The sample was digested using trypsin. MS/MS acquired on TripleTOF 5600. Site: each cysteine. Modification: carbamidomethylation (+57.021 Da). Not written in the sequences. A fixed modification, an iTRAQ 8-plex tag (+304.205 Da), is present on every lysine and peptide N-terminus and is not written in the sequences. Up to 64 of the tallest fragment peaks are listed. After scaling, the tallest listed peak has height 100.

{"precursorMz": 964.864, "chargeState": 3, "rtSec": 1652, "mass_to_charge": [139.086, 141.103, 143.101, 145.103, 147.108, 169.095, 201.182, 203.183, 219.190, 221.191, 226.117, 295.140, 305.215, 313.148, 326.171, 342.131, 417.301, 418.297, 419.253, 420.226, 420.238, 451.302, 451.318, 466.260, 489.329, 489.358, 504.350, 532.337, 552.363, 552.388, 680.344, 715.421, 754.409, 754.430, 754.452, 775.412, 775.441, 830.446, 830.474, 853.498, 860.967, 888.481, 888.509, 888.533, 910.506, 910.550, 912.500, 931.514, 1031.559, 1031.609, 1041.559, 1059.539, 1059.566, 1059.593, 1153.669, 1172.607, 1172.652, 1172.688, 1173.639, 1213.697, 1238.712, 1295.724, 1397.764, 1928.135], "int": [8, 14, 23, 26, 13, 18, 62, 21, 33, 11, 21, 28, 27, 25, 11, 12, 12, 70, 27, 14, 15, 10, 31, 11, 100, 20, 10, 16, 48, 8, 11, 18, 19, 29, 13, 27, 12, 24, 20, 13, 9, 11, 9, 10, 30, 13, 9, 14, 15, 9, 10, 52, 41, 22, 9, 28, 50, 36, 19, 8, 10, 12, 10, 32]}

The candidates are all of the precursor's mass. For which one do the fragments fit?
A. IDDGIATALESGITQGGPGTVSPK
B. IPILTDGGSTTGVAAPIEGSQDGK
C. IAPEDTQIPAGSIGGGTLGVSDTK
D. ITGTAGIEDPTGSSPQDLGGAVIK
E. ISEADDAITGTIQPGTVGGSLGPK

IAPEDTQIPAGSIGGGTLGVSDTK (C).

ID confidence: high
Fragment assignments: {"305.22": "whole tag", "342.13": "internal PED", "418.30": "b1", "451.32": "y1", "489.33": "b2", "552.36": "y2", "715.42": "b4", "754.43": "y4", "830.45": "b5", "853.50": "y5", "860.97": "y16^2+", "910.51": "y6", "931.51": "b6", "1041.56": "b7-18", "1059.57": "b7", "1172.65": "b8", "1238.71": "y10", "1295.72": "y11", "1397.76": "b11"}